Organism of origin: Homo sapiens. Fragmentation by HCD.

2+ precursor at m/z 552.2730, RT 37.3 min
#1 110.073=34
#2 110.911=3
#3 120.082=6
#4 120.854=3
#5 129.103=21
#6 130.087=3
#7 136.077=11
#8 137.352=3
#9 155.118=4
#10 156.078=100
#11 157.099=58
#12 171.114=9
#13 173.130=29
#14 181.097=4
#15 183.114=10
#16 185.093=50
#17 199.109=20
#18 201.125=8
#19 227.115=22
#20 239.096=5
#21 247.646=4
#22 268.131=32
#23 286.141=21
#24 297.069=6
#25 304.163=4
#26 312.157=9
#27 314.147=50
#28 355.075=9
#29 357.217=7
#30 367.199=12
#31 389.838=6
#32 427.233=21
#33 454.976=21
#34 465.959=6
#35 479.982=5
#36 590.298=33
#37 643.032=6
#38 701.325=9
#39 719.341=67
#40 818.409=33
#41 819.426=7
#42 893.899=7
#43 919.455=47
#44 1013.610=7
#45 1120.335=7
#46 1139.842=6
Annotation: 156.078 y_1 +H, 227.115 y_2 +A, 314.147 y_3 +S, 427.233 y_4 +I, 590.298 y_5 +Y, 719.341 y_6 +E, 818.409 y_7 +V, 919.455 y_8 +T, 185.093 b_2 +SP, 286.141 b_3 +T, 701.325 y_6-H2O, 268.131 b_3-H2O, 367.199 b_4-H2O, 157.099 a_2, 171.114 internal PT-CO, 173.130 internal TV-CO, 181.097 internal PT-H2O, 183.114 internal TV-H2O, 199.109 internal PT, 201.125 internal TV, 110.073 imm. H, 136.077 imm. Y
Candidate peptides:
#1 SPTVEYISAH 0.99
Elemental formula: C49H74N12O17
Theoretical neutral mass: 1102.5295 Da
Share of listed intensity explained: 81%
Source protein: Calcium-binding protein 39-like (CAB39L, Q9H9S4)
Taxon: Homo sapiens